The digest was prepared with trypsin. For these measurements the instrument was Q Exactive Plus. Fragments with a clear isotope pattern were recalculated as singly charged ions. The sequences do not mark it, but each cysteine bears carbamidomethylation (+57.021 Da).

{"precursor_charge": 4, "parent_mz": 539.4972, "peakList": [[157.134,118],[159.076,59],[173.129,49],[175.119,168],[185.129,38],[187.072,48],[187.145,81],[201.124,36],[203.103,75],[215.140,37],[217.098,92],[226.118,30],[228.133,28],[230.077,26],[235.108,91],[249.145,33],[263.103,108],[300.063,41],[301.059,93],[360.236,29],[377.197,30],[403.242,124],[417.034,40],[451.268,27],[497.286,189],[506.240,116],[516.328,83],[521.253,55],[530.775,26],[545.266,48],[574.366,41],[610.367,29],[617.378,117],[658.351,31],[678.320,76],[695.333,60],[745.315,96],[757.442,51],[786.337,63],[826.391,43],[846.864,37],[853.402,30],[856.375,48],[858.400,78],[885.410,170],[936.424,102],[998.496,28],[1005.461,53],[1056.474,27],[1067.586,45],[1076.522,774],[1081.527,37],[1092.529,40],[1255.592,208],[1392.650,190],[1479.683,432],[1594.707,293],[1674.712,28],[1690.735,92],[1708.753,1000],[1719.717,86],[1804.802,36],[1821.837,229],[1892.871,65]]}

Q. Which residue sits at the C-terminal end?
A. Arginine, symbol R.

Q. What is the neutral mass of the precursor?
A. A neutral mass of 2153.960 Da follows from (m/z − 1.00728) × 4.

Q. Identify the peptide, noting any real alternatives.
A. FDAINDSHYRPAFDEAMR
How sure: 99%

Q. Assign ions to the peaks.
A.
157.134,AI-CO internal
159.076,DA-CO internal
175.119,y1
185.129,AI internal
187.072,DA internal
228.133,IN internal
230.077,ND internal
235.108,a2
263.103,b2
377.197,y3
506.240,y4
745.315,b7-H2O
936.424,y8
1092.529,y9
1255.592,y10
1392.650,y11
1479.683,y12
1594.707,y13
1690.735,y14-H2O
1708.753,y14
1804.802,y15-NH3
1821.837,y15
1892.871,y16

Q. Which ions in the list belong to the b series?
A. b2.

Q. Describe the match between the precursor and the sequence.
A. Theoretical m/z = 539.4970, thus error = +0.4 ppm.